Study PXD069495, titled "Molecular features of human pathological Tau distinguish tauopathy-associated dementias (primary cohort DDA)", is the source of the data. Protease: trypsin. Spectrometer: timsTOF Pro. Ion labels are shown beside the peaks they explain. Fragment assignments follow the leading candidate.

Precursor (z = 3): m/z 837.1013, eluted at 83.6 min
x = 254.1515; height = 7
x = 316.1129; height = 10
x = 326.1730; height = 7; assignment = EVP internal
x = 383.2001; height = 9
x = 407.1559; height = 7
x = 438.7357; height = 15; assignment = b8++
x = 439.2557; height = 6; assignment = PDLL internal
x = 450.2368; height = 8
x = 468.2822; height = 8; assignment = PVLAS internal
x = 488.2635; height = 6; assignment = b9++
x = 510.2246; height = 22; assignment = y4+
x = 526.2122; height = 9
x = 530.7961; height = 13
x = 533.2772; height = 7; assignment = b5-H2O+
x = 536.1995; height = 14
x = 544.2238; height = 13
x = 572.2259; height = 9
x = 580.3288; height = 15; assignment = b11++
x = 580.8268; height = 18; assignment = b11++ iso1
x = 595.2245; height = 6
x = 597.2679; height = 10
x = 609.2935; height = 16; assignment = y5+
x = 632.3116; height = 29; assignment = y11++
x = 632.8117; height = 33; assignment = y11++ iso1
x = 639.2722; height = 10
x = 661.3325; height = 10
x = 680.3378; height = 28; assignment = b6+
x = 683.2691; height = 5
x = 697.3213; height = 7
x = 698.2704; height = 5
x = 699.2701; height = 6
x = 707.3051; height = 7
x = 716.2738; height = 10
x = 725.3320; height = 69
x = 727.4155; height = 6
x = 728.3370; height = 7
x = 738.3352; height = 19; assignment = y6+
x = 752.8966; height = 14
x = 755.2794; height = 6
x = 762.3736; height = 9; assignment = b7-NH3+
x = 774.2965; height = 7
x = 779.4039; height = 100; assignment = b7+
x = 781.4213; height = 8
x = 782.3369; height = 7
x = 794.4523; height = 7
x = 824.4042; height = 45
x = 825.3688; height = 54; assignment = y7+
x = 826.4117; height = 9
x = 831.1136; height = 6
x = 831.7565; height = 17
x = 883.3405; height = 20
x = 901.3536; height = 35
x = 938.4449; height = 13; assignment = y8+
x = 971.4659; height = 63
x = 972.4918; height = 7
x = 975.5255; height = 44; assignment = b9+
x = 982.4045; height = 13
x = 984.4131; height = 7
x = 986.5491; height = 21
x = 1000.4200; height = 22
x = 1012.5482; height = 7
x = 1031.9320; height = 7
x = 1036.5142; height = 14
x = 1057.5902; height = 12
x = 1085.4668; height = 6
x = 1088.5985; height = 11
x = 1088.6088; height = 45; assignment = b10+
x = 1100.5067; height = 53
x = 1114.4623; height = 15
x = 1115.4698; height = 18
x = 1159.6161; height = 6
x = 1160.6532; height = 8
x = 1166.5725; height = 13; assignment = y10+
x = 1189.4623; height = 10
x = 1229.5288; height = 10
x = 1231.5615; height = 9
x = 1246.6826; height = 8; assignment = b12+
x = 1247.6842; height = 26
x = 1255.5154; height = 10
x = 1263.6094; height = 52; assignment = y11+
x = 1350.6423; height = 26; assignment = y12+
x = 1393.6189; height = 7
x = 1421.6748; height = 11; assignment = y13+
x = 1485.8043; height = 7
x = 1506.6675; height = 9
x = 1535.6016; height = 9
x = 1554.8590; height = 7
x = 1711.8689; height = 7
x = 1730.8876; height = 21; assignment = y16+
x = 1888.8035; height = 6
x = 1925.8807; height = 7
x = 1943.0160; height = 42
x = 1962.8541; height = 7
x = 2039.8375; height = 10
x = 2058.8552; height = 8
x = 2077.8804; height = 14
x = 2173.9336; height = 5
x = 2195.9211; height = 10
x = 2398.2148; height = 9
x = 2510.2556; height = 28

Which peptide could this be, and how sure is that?
1) SHLVNEVPVLASPDLLSEVSEM(ox)K: high, 99%

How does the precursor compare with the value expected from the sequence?
By calculation the m/z is 837.1000, which means an error of +1.6 ppm.

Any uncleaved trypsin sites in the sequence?
Count: 0.

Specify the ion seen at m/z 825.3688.
The peak at m/z 825.3688 is y7+: the last 7 residues (SEVSEMK), charge 1+.

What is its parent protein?
Ankyrin-2 (ANK2, Q01484), residues 1489 to 1511.